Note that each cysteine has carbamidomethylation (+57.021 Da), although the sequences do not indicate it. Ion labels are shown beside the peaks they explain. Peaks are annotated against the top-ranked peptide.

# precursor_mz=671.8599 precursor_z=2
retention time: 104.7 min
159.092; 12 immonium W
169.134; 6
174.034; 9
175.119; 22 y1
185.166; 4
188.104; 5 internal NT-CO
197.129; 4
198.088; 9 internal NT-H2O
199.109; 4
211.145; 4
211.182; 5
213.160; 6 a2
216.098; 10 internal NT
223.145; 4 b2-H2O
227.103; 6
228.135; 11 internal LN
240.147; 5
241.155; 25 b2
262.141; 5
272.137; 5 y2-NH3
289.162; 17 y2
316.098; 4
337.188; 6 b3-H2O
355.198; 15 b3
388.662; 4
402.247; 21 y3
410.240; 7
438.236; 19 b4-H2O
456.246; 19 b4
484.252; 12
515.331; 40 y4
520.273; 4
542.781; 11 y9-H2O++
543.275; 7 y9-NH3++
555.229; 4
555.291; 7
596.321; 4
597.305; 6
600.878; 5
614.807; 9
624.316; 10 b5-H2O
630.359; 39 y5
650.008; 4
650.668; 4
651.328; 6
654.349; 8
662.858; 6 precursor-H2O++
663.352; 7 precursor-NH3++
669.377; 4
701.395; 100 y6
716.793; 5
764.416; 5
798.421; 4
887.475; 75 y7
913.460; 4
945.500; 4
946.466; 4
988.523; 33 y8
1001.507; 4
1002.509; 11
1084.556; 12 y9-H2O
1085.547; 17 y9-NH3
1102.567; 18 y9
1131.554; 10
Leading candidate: [Formyl]-VLNTWADIINR, 0.85
Share of listed intensity explained: 75%; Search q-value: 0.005; Neutral mass: 1341.705 Da; Order taken from the database: V1-L2

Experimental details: The sample was taken from Chlamydomonas reinhardtii. The digestion used trypsin. The spectra were recorded on Orbitrap Exploris 480.